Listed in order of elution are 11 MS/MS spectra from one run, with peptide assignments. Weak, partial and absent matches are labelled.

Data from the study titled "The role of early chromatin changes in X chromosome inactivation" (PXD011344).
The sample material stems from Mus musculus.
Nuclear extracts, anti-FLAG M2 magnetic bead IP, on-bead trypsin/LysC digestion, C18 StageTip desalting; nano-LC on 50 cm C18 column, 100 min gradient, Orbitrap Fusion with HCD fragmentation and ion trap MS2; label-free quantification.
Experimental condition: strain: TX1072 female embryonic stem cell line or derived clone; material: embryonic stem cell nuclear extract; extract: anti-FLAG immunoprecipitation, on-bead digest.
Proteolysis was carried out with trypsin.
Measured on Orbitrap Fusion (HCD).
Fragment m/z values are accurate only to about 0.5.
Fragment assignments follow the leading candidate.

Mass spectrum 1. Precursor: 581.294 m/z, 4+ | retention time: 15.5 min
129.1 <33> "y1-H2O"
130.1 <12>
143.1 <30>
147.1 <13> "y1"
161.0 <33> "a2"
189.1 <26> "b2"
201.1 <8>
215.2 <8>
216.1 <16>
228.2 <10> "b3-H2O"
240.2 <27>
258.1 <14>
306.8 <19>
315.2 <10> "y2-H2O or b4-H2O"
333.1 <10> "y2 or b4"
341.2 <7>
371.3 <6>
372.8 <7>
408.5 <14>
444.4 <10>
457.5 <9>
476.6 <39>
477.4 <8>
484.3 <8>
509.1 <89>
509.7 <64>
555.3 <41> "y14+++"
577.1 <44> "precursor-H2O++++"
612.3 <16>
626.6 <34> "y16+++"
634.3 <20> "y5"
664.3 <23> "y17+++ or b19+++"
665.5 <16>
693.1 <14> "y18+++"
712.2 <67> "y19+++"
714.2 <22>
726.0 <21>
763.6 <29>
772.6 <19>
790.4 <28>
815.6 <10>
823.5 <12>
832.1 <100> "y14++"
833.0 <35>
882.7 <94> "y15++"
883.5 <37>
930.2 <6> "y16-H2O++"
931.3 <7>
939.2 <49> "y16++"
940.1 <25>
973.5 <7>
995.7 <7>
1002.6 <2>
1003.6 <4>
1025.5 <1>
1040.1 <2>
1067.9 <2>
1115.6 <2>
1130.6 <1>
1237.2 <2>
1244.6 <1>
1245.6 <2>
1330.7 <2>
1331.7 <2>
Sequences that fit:
1) STGSLLTPSRSESEKQEATWK	0.90
Calculated mass: 2321.1499 Da
Explained intensity: 47%

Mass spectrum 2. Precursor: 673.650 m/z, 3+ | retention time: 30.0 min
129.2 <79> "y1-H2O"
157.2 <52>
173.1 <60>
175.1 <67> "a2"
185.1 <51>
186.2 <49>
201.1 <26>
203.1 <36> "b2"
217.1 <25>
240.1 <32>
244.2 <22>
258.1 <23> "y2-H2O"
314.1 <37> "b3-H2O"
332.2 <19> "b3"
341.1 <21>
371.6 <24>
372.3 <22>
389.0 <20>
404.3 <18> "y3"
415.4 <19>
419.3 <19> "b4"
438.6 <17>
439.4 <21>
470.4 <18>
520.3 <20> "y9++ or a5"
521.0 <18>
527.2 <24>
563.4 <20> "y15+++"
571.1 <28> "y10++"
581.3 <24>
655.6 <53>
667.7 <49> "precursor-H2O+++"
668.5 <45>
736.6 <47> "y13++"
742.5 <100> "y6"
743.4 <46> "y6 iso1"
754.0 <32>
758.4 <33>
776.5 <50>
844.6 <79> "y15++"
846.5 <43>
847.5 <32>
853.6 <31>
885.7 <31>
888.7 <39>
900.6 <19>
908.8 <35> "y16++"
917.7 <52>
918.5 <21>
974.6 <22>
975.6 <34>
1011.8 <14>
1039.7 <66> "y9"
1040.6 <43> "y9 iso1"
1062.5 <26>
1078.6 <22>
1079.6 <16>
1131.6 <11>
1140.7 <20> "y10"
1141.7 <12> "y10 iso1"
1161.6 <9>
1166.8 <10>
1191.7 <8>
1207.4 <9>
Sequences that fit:
1) DSESESDETPTVPQLKEK	0.90
Calculated mass: 2017.9328 Da
Explained intensity: 42%

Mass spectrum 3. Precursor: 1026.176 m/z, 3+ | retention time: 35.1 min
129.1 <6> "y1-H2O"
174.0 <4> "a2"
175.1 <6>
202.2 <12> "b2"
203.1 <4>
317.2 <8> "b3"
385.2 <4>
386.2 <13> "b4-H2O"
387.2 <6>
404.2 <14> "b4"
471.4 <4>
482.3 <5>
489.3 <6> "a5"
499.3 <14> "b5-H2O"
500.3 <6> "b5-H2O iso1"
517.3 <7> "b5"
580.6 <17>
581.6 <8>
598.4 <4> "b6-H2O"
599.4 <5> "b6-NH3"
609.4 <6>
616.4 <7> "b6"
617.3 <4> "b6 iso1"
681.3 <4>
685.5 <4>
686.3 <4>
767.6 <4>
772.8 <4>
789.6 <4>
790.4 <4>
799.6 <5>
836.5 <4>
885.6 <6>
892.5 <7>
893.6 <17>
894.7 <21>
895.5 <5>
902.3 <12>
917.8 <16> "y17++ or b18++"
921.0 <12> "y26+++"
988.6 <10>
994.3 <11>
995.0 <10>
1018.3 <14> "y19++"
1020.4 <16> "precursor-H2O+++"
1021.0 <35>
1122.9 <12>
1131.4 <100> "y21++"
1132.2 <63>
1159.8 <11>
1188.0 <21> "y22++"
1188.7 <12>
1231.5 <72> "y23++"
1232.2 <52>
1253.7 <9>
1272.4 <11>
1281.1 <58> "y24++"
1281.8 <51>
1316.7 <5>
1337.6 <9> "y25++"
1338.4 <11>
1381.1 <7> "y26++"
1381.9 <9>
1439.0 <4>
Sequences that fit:
1) NSDSIVSLPQSDRSSSSSQESLNRPLSAK	0.90
Calculated mass: 3075.5069 Da
Explained intensity: 48%

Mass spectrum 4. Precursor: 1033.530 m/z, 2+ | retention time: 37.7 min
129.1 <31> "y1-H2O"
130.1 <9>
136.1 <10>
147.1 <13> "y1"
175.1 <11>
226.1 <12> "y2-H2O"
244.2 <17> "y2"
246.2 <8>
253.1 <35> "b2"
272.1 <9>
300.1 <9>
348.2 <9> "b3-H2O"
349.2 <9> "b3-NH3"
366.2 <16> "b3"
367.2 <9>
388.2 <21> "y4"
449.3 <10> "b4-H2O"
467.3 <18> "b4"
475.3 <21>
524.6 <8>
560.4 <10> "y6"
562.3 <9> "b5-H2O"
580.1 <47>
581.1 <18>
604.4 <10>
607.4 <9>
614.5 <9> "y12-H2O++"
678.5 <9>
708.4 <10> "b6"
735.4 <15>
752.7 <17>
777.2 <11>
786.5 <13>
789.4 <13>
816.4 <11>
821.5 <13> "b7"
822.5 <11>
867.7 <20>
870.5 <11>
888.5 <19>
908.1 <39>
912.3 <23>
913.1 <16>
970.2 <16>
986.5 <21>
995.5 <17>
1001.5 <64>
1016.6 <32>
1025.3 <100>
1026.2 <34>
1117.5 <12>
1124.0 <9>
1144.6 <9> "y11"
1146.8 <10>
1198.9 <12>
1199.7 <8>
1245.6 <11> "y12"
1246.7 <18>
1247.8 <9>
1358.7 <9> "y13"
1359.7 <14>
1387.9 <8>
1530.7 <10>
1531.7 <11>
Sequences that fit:
1) HDITLQLTEAERVGDGSPK	0.99
Calculated mass: 2065.0440 Da
Explained intensity: 25%

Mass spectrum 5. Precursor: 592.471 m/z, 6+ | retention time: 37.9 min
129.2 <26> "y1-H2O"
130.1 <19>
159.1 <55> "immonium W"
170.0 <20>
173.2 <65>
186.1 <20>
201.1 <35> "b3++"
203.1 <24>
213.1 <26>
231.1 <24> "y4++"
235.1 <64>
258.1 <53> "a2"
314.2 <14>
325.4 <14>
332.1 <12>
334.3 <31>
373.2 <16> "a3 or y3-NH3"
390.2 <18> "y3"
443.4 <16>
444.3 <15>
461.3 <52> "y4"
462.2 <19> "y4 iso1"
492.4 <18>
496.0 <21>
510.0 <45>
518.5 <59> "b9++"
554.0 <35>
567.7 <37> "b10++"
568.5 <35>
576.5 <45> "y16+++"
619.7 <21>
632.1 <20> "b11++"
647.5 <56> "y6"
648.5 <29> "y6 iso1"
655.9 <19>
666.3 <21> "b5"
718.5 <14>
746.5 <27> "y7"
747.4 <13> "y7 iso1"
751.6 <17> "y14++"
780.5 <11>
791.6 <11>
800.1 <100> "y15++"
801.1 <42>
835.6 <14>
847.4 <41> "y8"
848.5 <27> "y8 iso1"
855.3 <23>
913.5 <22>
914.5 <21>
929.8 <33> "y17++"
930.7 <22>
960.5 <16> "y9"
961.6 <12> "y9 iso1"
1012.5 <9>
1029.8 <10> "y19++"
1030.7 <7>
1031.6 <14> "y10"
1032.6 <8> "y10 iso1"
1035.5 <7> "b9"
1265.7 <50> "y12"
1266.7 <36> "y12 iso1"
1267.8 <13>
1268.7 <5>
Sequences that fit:
1) WVDHKPASNVQTETVMQPHVPHAITVSVANEK	0.99
Calculated mass: 3548.7834 Da
Explained intensity: 57%

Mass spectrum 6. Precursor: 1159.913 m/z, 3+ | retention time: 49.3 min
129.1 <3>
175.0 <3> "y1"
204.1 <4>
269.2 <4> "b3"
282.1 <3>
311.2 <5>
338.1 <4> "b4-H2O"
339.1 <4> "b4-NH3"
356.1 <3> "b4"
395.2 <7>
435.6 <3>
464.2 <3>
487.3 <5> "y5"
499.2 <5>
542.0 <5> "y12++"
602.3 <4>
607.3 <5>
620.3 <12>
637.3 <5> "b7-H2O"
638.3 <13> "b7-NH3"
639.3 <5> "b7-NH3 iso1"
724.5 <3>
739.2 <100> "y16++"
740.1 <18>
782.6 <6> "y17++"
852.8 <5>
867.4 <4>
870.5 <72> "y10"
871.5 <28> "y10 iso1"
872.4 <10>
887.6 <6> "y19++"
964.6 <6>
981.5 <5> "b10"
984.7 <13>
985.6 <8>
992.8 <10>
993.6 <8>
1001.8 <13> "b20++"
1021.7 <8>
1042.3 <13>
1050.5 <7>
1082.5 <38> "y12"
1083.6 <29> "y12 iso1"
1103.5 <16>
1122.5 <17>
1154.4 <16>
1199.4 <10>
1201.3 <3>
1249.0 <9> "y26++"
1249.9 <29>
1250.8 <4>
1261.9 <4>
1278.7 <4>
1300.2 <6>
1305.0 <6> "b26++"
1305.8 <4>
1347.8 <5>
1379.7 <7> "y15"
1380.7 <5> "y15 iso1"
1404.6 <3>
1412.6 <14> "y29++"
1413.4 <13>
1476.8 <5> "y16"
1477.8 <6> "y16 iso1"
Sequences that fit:
1) NGPSPTTPQTPGPQKESPLSPPTVPDPGGATPGSAR	0.90
Calculated mass: 3476.7172 Da
Explained intensity: 57%

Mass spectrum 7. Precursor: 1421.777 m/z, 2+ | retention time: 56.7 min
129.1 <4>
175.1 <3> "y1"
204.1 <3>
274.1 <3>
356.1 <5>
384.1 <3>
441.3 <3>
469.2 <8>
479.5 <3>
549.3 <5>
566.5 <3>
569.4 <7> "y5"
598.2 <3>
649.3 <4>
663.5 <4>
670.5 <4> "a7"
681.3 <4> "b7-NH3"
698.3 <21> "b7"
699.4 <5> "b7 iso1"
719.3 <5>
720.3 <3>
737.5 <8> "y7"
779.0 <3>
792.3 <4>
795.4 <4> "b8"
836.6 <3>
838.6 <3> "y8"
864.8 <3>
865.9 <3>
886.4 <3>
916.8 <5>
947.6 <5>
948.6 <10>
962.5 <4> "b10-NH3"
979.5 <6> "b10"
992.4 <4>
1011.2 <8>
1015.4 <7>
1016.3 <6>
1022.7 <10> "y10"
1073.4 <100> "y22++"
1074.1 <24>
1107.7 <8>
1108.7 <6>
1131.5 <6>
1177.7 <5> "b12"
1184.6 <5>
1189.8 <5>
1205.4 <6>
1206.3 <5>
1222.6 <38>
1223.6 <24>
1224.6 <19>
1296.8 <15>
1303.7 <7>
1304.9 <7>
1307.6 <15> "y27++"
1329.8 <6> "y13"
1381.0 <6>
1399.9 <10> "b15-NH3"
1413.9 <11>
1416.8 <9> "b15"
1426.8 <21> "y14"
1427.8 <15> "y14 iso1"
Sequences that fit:
1) TKPSNGLPPSPTPAAPPPLPSTPAPPVTR	0.90
Calculated mass: 2841.5389 Da
Explained intensity: 45%

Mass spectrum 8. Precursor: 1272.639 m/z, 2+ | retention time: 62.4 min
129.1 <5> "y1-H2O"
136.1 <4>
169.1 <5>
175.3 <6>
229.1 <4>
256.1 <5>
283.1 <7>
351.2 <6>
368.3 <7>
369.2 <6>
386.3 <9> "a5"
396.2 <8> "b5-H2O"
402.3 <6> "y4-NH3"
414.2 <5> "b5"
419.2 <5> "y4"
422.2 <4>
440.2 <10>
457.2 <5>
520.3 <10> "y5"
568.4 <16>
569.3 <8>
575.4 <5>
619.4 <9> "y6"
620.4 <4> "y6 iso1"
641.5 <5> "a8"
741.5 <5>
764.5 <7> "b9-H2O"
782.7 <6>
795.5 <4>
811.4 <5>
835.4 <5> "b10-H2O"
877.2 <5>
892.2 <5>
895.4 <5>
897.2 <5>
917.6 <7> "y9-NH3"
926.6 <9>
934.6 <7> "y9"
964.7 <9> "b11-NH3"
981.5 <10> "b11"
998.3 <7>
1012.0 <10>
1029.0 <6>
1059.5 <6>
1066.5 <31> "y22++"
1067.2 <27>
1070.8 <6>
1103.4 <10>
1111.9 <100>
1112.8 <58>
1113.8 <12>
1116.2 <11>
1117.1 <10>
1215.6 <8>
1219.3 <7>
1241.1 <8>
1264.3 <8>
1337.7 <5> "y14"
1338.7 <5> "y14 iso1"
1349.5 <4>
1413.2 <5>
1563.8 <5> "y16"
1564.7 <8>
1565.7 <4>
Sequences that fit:
1) GIGSVPASLAQPEATCGASEVVTSGQK	0.90
Calculated mass: 2543.2537 Da
Explained intensity: 25%

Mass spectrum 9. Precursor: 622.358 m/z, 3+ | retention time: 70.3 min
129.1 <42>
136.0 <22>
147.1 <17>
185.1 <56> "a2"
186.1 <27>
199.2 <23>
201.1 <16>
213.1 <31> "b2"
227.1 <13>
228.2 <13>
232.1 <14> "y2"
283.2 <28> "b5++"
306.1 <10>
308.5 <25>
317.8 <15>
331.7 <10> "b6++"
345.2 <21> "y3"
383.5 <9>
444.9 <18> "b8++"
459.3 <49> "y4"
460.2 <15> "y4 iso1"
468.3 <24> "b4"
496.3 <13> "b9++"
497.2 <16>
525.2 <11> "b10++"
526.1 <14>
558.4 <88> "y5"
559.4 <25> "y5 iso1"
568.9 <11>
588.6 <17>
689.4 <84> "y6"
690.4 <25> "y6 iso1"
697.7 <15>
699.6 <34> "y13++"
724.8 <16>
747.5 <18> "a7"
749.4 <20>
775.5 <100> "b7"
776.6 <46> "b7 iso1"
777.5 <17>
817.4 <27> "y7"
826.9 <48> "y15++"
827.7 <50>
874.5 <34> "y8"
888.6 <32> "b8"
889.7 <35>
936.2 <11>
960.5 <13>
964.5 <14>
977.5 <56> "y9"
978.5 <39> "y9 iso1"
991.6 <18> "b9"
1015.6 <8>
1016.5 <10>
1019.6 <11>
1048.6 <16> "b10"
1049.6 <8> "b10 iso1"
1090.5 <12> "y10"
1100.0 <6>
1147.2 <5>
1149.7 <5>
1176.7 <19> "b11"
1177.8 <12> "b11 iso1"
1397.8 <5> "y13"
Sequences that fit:
1) LVVRPPIICGQMVNLGR	0.99
Calculated mass: 1864.0539 Da
Explained intensity: 66%

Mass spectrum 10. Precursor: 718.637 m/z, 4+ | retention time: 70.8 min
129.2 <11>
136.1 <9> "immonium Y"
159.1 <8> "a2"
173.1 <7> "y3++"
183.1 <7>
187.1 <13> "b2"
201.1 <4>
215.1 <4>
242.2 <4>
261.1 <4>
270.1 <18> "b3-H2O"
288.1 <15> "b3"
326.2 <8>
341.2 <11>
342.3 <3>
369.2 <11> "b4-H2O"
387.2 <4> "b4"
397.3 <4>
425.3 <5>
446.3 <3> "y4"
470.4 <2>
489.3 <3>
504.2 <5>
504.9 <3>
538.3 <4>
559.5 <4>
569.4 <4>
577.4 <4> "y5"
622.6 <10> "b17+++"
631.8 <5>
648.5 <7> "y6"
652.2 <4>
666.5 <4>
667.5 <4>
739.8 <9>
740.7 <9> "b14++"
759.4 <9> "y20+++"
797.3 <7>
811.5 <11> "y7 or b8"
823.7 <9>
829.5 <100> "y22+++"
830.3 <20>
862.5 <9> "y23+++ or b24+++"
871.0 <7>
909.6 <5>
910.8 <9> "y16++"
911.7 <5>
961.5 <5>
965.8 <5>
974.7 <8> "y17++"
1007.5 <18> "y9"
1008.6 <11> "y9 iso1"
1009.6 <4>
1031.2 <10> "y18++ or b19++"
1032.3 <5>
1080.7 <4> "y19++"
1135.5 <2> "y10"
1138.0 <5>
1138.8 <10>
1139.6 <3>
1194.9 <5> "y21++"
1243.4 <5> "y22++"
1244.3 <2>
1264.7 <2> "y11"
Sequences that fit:
1) GETVPLDVLQIKGEKEQPVYAMTGLR	0.75
2) GETVPLDVLQIKGEKEQPVYAMTLGR	0.20

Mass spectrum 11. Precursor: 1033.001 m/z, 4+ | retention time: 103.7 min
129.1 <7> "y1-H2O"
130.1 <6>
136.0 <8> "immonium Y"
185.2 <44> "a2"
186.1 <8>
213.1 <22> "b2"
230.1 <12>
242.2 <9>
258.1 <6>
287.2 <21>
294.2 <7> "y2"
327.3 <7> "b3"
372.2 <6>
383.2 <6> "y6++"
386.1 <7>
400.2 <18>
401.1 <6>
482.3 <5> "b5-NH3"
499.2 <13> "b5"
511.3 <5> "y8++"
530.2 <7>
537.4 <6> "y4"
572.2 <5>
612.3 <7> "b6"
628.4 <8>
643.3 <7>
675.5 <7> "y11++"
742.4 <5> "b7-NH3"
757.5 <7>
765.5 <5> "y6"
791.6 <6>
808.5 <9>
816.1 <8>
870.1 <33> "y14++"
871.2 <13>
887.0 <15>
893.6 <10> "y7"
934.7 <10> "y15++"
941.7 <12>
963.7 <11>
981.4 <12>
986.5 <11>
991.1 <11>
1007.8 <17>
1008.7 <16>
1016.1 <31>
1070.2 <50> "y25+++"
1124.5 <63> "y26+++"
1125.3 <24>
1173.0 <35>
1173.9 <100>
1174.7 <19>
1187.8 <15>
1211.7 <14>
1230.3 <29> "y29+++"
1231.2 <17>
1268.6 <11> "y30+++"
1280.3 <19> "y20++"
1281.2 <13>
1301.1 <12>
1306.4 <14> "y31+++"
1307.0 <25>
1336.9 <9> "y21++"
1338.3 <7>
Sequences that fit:
1) VINDGLFYYEQDLWTEKFEPEYSQIKQEVENFK	0.99
Calculated mass: 4127.9680 Da
Explained intensity: 41%